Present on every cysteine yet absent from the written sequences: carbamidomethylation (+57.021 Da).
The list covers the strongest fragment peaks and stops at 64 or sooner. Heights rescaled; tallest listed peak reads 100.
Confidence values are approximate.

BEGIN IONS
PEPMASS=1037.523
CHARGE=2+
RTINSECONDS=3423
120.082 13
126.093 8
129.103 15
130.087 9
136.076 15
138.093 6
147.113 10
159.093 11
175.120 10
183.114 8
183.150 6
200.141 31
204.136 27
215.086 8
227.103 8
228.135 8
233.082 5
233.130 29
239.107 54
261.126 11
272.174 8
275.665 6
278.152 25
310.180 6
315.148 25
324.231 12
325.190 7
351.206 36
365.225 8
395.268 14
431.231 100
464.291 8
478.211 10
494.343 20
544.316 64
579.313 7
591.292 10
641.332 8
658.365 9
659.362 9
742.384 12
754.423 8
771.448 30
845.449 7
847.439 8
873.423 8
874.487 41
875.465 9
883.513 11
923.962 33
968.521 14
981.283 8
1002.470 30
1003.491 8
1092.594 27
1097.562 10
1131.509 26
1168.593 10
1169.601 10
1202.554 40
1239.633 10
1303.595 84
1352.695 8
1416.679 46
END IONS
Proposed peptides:
#1 NLPYK(ac)ITAEEMYDIFGK | confident, 98%
Mods: acetylation on K5
Matched intensity: 62%
Species: Homo sapiens
Observed mass: 2073.031 Da
Stretches of unproven order: N1-L2, Y4-K5
What each peak is:
120.082	imm(F)
126.093	imm(K(ac)-NH3)
129.103	y1-H2O+
130.087	y1-NH3+
136.076	imm(Y)
147.113	y1+
200.141	a2+
204.136	y2+
228.135	b2+
233.130	PY-CO internal
261.126	PY internal
325.190	b3+
351.206	y3+
431.231	PYK(ac) internal
464.291	y4+
544.316	LPYK(ac) internal
579.313	y5+
641.332	b5-NH3+
658.365	b5+
742.384	y6+
754.423	b6-NH3+
771.448	b6+
873.423	y7+
923.962	y15++
1002.470	y8+
1131.509	y9+
1202.554	y10+
1303.595	y11+
1416.679	y12+
Likely interfering peptide: WQYLLMAAEPYETIAFK/2 at m/z 1037.53, with b2+ 315.148, y3+ 365.225, b3+ 478.211, y8+ 968.521, y9+ 1097.562, y10+ 1168.593, y11+ 1239.633

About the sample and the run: The sample analysed here came from Homo sapiens. Peptides were produced with trypsin as the protease. These are HCD spectra.